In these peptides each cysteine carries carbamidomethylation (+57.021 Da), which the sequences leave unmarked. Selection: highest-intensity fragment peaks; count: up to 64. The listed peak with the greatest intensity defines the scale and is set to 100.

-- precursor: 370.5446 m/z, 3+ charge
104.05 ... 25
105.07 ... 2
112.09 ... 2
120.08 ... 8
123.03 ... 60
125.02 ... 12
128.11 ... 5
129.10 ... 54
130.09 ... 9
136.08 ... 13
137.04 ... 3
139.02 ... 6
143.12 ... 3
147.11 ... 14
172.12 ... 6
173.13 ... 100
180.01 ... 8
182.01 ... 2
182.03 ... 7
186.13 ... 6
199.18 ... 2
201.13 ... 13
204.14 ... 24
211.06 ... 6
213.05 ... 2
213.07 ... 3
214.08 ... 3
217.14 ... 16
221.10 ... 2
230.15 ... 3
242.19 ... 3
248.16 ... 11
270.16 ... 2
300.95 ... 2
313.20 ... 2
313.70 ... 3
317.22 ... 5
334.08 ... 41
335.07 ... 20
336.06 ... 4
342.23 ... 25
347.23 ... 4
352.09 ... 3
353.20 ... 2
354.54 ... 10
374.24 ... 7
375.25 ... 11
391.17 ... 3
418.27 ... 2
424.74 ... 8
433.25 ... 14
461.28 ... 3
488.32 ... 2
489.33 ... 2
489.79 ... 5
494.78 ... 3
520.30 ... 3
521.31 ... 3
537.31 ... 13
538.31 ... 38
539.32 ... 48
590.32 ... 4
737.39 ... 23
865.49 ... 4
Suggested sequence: MIKFENVTK - near certain
Elemental formula: C50H84N12O14S
Calculated mass: 1108.5951 Da
Mass error: +15.2 ppm
Matched intensity: 28%
Bonds covered: 8 of 8
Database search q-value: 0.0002
Precursor neutral mass: 1108.612 Da
Peak annotations:
y1-H2O 129.10
imm(M) 104.05
y6 737.39
a2 217.14
y7^2 433.25
y1 147.11
y2 248.16
y1-NH3 130.09
imm(F) 120.08
y7-NH3^2 424.74
y8^2 489.79
y5 590.32
y3 347.23
y7 865.49
y4 461.28
internal FEN 391.17
y2-H2O 230.15
b4 520.30

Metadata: Sample conditions: material: bacterial cells; medium: meat simulation medium; time: exponential growth phase. The protein sample was treated with trypsin for digestion. Instrument: Q Exactive HF-X (fragmentation by HCD).